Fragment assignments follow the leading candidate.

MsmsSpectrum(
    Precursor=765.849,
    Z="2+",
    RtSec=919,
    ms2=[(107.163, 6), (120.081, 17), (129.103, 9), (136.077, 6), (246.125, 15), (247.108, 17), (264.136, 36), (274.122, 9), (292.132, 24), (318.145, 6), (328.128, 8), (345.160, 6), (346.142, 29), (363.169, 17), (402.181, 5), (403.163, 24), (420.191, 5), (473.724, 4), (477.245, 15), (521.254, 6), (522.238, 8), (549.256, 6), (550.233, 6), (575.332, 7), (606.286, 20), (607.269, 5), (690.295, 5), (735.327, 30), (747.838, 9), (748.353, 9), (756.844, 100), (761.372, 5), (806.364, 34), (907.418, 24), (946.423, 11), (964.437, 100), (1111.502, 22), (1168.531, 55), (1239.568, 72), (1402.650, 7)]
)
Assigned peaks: 477.245 -> y4; 606.286 -> y5; 735.327 -> y6; 806.364 -> y7; 907.418 -> y8; 964.437 -> y9; 1111.502 -> y10; 1168.531 -> y11; 1239.568 -> y12; 292.132 -> b2; 363.169 -> b3; 420.191 -> b4; 946.423 -> y9-H2O; 473.724 -> y9-H2O 2+; 274.122 -> b2-H2O; 345.160 -> b3-H2O; 346.142 -> b3-NH3; 402.181 -> b4-H2O; 403.163 -> b4-NH3; 549.256 -> b5-H2O; 550.233 -> b5-NH3; 264.136 -> a2; 756.844 -> prec-H2O 2+; 120.081 -> F immonium; 136.077 -> Y immonium
Proposed sequence: QYAGFGTAEETNSR, high
Formula: C64H95N19O25 | Monoisotopic mass: 1529.6746 Da | Intensity explained: 85% | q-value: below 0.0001 | Protein match: Methylmalonyl-CoA mutase (DEACI_2477, A0A8S0W3L3) | Species: Acididesulfobacillus acetoxydans | Observed mass: 1529.683 Da | Order not shown by the fragments: Q1-Y2, T11-R14

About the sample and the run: Sample source (organism): Acididesulfobacillus acetoxydans. Acididesulfobacillus acetoxydans, an acidophilic sulfate reducer, was grown with nitrate or sulfate as electron acceptor to find enzymes of dissimilatory nitrate reduction to ammonium. Comparative proteomics of four biological replicates per condition was performed. Recorded for this sample: strain: DSM 29876; material: cells; medium: anoxic basal medium with glycerol and yeast extract; time: mid-exponential phase; treatment: nitrate as electron acceptor (20 mM nitrate). The proteins were cleaved with trypsin. The peptide ions were fragmented by HCD; the mass spectrometer was Orbitrap Exploris 480.